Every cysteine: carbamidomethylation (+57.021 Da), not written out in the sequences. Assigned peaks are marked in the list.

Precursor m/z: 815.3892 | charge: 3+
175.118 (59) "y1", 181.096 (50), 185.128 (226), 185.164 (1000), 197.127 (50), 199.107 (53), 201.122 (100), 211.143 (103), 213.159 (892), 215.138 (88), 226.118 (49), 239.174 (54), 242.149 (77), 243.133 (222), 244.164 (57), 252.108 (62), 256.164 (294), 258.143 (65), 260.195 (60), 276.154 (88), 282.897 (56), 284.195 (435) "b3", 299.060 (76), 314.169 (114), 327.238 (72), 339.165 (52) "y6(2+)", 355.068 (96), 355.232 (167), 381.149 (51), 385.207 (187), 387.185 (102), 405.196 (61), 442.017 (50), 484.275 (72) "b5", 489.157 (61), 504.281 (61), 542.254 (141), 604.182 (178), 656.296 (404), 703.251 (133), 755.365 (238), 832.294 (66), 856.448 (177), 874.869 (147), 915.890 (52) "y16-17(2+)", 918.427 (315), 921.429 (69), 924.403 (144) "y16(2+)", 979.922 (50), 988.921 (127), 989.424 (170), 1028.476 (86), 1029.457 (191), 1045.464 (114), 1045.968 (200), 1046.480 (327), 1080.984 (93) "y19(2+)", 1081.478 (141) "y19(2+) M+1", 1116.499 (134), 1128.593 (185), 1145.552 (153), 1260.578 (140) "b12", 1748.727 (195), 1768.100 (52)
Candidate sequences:
- AVLEALGSCMNNKYSEGYPGQR 85%
Modified residues: only the fixed ones; Elemental formula: C103H162N30O35S2; Bond coverage: 6 of 21; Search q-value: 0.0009; Protein match: Serine hydroxymethyltransferase (SHMT1, A0A671WIA5); Position in protein: 62-83

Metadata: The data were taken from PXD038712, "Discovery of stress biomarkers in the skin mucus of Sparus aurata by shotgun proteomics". Taxon: Sparus aurata. Sample conditions: material: skin mucus; treatment: hypoxia. The protease here was trypsin. The instrument in this experiment was Q Exactive.